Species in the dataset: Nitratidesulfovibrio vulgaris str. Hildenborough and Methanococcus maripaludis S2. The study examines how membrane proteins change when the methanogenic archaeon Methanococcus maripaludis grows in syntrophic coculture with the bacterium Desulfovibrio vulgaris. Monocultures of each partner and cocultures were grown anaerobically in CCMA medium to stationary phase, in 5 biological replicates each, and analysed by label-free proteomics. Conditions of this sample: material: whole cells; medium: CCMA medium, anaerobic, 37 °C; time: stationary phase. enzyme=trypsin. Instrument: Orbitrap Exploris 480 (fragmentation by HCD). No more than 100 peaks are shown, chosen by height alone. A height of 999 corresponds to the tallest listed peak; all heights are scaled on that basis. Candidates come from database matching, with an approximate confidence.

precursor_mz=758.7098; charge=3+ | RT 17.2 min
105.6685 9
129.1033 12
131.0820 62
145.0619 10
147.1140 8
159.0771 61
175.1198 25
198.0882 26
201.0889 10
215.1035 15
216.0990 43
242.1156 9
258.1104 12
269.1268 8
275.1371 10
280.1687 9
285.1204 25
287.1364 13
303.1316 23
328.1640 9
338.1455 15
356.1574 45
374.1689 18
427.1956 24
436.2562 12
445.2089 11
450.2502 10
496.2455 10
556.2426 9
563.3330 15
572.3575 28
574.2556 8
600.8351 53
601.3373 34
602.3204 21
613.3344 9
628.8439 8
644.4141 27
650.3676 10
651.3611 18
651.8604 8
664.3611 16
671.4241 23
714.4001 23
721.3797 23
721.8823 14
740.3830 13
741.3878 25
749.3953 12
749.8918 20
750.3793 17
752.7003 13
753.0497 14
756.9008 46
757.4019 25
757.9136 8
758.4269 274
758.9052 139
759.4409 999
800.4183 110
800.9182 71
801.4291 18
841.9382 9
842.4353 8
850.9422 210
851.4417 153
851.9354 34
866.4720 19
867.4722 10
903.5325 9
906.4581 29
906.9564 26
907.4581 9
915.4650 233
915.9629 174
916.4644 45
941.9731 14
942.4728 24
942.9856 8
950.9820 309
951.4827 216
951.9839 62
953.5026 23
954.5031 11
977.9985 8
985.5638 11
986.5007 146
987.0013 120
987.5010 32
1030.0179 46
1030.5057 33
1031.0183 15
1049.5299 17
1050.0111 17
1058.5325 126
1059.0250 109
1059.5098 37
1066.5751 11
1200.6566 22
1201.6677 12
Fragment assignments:
ion	m/z
y1+	175.1198
y6+	572.3575
y7+	671.4241
y9++	436.2562
y12++	628.8439
y13++	664.3611
y14++	721.3797
y15++	756.9008
y16++	800.4183
y17++	850.9422
y18++	915.4650
y19++	950.9820
y20++	986.5007
y21++	1030.0179
y22++	1058.5325
b2+	159.0771
b3+	216.0990
b4+	303.1316
b5+	374.1689
b6+	445.2089
b7+	574.2556
y17-H2O++	841.9382
y18-H2O++	906.4581
y19-H2O++	941.9731
y19-NH3++	942.4728
y22-H2O++	1049.5299
y22-NH3++	1050.0111
b3-H2O+	198.0882
b4-H2O+	285.1204
b5-H2O+	356.1574
b6-H2O+	427.1956
b7-H2O+	556.2426
a2+	131.0820
a4+	275.1371
int GS	145.0619
int AE	201.0889
int AGSA	287.1364
y14++ 13C	721.8823
y15++ 13C	757.4019
y16++ 13C	800.9182
y17-H2O++ 13C	842.4353
y17++ 13C	851.4417
y18-H2O++ 13C	906.9564
y18-H2O++ 13C2	907.4581
y18++ 13C	915.9629
y18++ 13C2	916.4644
y19++ 13C	951.4827
y19++ 13C2	951.9839
y20++ 13C	987.0013
y20++ 13C2	987.5010
y22++ 13C	1059.0250
Proposed sequence: SAGSAAETSANARDNAEVGAGIVR
Estimated probability: 0.99
Molecular formula: C90H152N32O37 | Error: +3.5 ppm | Bonds covered: 15 of 23 | Neutral mass: 2273.108 Da